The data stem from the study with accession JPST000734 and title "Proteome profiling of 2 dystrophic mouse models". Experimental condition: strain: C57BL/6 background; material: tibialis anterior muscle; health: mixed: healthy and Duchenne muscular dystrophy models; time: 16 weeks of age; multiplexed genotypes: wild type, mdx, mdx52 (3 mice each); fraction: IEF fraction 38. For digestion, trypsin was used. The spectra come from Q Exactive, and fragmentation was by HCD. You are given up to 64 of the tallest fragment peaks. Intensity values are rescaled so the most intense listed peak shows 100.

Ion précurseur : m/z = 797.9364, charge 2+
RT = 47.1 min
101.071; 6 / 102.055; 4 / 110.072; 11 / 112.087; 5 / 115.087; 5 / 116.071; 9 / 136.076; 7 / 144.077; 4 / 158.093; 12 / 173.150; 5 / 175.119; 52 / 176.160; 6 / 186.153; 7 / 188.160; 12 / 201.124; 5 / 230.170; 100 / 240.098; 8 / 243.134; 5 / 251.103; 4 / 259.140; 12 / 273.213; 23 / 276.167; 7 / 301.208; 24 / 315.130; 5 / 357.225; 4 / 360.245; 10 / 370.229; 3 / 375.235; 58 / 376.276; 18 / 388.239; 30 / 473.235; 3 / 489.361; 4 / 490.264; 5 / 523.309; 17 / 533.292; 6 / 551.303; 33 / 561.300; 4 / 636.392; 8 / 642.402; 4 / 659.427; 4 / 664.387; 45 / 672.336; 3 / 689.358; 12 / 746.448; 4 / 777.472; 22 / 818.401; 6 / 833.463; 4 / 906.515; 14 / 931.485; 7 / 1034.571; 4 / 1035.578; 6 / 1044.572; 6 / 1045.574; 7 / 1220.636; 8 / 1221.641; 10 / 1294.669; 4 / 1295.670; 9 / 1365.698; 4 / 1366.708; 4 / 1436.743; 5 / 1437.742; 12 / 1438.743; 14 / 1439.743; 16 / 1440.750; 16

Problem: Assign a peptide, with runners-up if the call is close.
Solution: [TMT6plex]-ASYLLEQADVTR (confidence 99%)

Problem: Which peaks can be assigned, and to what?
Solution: 230.170 is cleaved tag, 375.235 is y3, 175.119 is y1, 664.387 is b4, 551.303 is b3, 388.239 is b2, 301.208 is b1, 273.213 is a1, 777.472 is b5, 523.309 is a3, 906.515 is b6, 689.358 is y6, 158.093 is y1-NH3, 259.140 is y2-NH3, 1221.641 is b9 13C, 360.245 is a2, 636.392 is a4, 1220.636 is b9, 276.167 is y2, 931.485 is y8, 1045.574 is y9 13C, 136.076 is imm. Y, 533.292 is b3-H2O, 1044.572 is y9, 818.401 is y7, 101.071 is imm. Q, 201.124 is internal VT, 490.264 is y4, 315.130 is internal QAD, 243.134 is internal LE, 112.087 is imm. R-NH3, 102.055 is imm. E, 1294.669 is y11, 1034.571 is b7, 251.103 is internal SY, 561.300 is y5, 357.225 is y3-H2O, 370.229 is b2-H2O, 672.336 is y6-NH3, 473.235 is y4-NH3

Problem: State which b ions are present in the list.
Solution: b1, b2, b3, b4, b5, b6, b7 and b9.